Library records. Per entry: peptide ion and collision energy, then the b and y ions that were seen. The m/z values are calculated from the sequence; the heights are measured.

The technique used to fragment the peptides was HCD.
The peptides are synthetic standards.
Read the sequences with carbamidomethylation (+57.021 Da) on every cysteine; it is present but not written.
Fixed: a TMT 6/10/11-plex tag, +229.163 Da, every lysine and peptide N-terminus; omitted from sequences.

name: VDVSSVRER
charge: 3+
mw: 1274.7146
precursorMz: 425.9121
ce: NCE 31
masses: [175.119, 280.169, 304.162, 323.685, 329.239, 367.201, 416.735, 444.266, 460.263, 474.249, 486.787, 543.334, 551.309, 630.366, 646.363, 717.398, 733.395, 816.466, 947.490]
heights: [41.0, 3.0, 6.0, 3.0, 6.0, 4.0, 100.0, 87.0, 2.0, 12.0, 11.0, 23.0, 25.0, 16.0, 2.0, 12.0, 4.0, 2.0, 3.0]
ann: ["y1", "y4++", "y2", "y5++", "b1", "y6++", "y7++", "b2", "y3", "y8++", "b7++", "b3", "b8++", "b4", "y5", "b5", "y6", "b6", "y8"]

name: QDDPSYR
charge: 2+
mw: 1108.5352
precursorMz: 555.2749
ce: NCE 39
masses: [175.119, 338.182, 358.229, 473.256, 522.267, 588.283, 637.294, 752.321, 772.367]
heights: [16.0, 2.0, 4.0, 14.0, 100.0, 80.0, 4.0, 1.0, 5.0]
ann: ["y1", "y2", "b1", "b2", "y4", "b3", "y5", "y6", "b5"]

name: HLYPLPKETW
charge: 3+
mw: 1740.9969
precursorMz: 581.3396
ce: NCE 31
masses: [205.097, 240.660, 306.145, 322.192, 367.229, 370.718, 427.260, 445.253, 480.313, 550.321, 643.377, 654.416, 718.937, 740.429, 769.461, 792.445, 853.513, 889.498, 1002.582, 1099.635]
heights: [7.0, 2.0, 5.0, 20.0, 21.0, 12.0, 2.0, 10.0, 41.0, 2.0, 100.0, 4.0, 4.0, 2.0, 2.0, 5.0, 10.0, 91.0, 4.0, 7.0]
ann: ["y1", "b2++", "y2", "b3++", "b1", "b4++", "b5++", "y5++", "b2", "y7++", "b3", "b7++", "b8++", "b4", "b9++", "y4", "b5", "y5", "y6", "y7"]

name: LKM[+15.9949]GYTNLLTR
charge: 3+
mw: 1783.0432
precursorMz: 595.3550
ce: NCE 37
masses: [175.119, 343.254, 350.760, 502.335, 534.320, 584.844, 616.378, 641.865, 698.407, 717.425, 880.489, 937.510]
heights: [100.0, 30.0, 20.0, 30.0, 10.0, 10.0, 40.0, 70.0, 30.0, 30.0, 20.0, 50.0]
ann: ["y1", "b1", "b2++", "y4", "b5++", "b6++", "y5", "b7++", "b8++", "y6", "y7", "y8"]

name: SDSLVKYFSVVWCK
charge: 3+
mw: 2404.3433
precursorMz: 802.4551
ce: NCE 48
masses: [317.202, 376.276, 432.229, 519.261, 536.306, 544.839, 626.371, 632.345, 699.905, 722.386, 731.414, 743.421, 792.956, 821.454, 920.523, 1007.555, 1088.672, 1154.623, 1251.735]
heights: [19.0, 61.0, 100.0, 77.0, 57.0, 37.0, 21.0, 77.0, 18.0, 35.0, 48.0, 21.0, 5.0, 13.0, 5.0, 6.0, 6.0, 3.0, 3.0]
ann: ["b1", "y1", "b2", "b3", "y2", "b6++", "b7++", "b4", "b8++", "y3", "b5", "b9++", "b10++", "y4", "y5", "y6", "b6", "y7", "b7"]

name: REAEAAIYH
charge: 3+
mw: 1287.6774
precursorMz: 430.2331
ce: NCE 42
masses: [156.077, 193.639, 258.161, 293.679, 319.140, 358.200, 386.271, 393.719, 429.238, 485.780, 515.314, 586.351, 715.394, 786.431, 857.468]
heights: [100.0, 3.0, 3.0, 4.0, 7.0, 36.0, 3.0, 28.0, 14.0, 1.0, 1.0, 2.0, 14.0, 14.0, 11.0]
ann: ["y1", "b1++", "b2++", "b3++", "y2", "b4++", "b1", "b5++", "b6++", "b7++", "b2", "b3", "b4", "b5", "b6"]